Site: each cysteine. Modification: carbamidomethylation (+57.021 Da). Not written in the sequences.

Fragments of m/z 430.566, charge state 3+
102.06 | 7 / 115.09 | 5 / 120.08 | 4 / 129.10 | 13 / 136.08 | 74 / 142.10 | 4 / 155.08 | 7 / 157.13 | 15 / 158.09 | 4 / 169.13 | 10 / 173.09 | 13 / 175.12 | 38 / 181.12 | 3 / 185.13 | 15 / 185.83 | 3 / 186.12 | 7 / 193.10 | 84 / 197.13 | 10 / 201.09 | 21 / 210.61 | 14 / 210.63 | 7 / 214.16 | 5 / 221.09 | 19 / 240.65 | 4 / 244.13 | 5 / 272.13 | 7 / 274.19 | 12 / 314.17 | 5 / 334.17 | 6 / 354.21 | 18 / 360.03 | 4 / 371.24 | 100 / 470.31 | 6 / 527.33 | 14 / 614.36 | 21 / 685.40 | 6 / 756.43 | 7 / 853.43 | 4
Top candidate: GYLAEAASGVPVR - 0.99
Mods: none; Monoisotopic mass: 1288.6776 Da; Matched intensity: 87%; Order not shown by the fragments: G1-Y2, A4-E5
Fragment ions: [(102.06, "imm E"), (136.08, "imm Y"), (157.13, "internal LA-CO"), (158.09, "y1-NH3"), (169.13, "internal VP-CO"), (173.09, "internal AE-CO"), (175.12, "y1"), (185.13, "internal LA"), (186.12, "y3++"), (193.10, "a2"), (197.13, "internal VP"), (201.09, "internal AE"), (221.09, "b2"), (244.13, "internal SGV"), (272.13, "internal AEA"), (274.19, "y2"), (314.17, "internal LAE"), (334.17, "b3"), (354.21, "y3-NH3"), (371.24, "y3"), (470.31, "y4"), (527.33, "y5"), (614.36, "y6"), (685.40, "y7"), (756.43, "y8")]

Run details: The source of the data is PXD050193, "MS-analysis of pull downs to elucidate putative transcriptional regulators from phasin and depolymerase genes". Biological source: Cupriavidus necator H16. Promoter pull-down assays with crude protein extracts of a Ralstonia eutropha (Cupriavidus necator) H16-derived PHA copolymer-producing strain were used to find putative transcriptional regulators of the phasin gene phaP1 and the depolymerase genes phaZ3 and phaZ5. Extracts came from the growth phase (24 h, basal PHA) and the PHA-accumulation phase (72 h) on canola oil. Sample conditions: strain: Re2058/pCB113 (derived from H16); material: promoter pull-down eluate from crude protein extract; medium: mineral salts medium with canola oil and urea; treatment: promoter DNA pull-down. The sample was digested using trypsin. What were the spectra measured on? Q Exactive HF. These are deconvoluted peaks, so an ion of higher charge, the precursor included, can appear at its 1+ m/z.